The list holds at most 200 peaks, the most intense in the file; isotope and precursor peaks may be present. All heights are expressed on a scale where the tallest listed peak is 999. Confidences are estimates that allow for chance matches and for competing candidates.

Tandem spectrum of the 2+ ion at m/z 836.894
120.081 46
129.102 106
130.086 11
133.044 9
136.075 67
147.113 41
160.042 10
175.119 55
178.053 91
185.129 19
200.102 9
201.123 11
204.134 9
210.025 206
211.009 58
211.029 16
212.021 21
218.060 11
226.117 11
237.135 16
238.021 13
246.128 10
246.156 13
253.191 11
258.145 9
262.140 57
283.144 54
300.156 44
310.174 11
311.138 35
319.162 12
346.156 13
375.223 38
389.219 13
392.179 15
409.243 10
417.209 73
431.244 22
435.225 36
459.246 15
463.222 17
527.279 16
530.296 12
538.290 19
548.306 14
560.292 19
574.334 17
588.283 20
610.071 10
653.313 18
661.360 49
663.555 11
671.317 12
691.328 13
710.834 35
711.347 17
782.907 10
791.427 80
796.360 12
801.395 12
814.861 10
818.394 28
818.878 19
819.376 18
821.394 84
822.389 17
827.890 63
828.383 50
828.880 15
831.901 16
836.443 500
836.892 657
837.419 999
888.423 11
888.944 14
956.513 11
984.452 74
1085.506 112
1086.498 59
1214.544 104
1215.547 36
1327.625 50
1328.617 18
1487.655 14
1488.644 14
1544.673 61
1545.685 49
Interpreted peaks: 175.119 = y1 | 246.156 = y2 | 574.334 = y6 | 661.360 = y7 | 821.394 = y8 | 984.452 = y9 | 1085.506 = y10 | 1214.544 = y11 | 1327.625 = y12 | 1487.655 = y13 | 1544.673 = y14 | 346.156 = b3 | 459.246 = b4 | 588.283 = b5 | 671.317 = b6-H2O | 431.244 = a4 | 827.890 = precursor-H2O²⁺ | 836.892 = precursor²⁺ | 258.145 = internal TGV | 133.044 = Imm-C(cam) | 136.075 = Imm-Y | 1215.547 = y11 iso1 | 1545.685 = y14 iso1
Putative peptide: KGC(+57.02)LETYC(+57.02)SATGVAR
How sure: high, 99%
Not ruled out: none in contention
Modified residues: carbamidomethylation on C3 and carbamidomethylation on C8 | Molecular formula: C68H113N21O24S2 | Calculated mass: 1671.7709 Da | Intensity explained: 33% | Bonds covered: 11 of 14 | Measured neutral mass: 1671.773 Da | Residues whose order the peaks leave open: A10-V13

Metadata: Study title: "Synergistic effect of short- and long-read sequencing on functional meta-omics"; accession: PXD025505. Conditions of this sample: organism: human gut metagenome; material: feces; clinical group: healthy; extract: protein fraction from sequential DNA/RNA/protein extraction, in-gel tryptic digest. The proteins were cleaved with trypsin. Recorded on Q Exactive HF.